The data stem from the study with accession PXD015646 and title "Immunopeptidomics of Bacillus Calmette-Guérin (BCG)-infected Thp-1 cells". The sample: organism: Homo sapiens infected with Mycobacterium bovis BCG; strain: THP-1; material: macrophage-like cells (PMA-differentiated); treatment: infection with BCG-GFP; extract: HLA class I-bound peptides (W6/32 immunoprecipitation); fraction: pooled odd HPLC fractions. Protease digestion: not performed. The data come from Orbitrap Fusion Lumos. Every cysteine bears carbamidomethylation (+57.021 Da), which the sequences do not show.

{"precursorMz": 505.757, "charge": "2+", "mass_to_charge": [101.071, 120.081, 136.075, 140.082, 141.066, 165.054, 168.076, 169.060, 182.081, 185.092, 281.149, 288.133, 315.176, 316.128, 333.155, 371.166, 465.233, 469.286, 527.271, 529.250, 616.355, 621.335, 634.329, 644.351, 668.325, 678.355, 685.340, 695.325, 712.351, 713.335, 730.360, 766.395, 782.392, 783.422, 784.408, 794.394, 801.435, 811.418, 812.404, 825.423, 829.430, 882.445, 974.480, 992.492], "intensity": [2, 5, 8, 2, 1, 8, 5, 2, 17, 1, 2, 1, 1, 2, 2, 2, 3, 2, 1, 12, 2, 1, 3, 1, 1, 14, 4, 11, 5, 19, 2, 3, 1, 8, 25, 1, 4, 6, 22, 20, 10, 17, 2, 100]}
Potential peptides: {"QGFGRPSVY": "99%"}
Modified residues: none
Chemical formula: C46H67N13O13
Calculated monoisotopic mass: 1009.4981 Da
Precursor neutral mass: 1009.499 Da
Fragment matches: b8-NH3 (812.40), y7 (825.42), b7-NH3 (713.34), y8 (882.45), y1 (182.08), y6 (678.36), b5-NH3 (529.25), b8 (829.43), Y immonium (136.08), b8-H2O (811.42), b7-H2O (712.35), F immonium (120.08), b2-H2O (168.08), a8 (801.44), y4 (465.23), b7 (730.36), y2 (281.15), b3 (333.16), b3-NH3 (316.13), a1 (101.07), b2-NH3 (169.06), y5 (621.34), internal-PS (185.09)